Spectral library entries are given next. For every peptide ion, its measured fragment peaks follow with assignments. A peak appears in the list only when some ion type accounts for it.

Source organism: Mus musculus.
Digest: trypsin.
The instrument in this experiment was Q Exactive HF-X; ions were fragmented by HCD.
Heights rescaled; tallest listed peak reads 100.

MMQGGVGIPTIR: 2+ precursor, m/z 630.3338
[101.07,53.8] (imm(Q));[104.05,44.3] (imm(M));[175.12,32.3] (y1);[235.09,56.6] (a2);[260.11,20.2] (MQ internal)
[263.09,19.9] (b2);[391.15,11.6] (b3);[469.28,14.6] (y4-NH3);[486.30,100.0] (y4);[490.29,32.5] (y10-H2O²⁺)
[599.39,10.9] (y5);[656.41,87.2] (y6);[755.48,16.0] (y7);[812.50,25.8] (y8);[869.52,93.6] (y9)
[980.56,18.4] (y10-NH3);[997.58,40.1] (y10);[1128.62,4.8] (y11)
Confidence: firm, 99%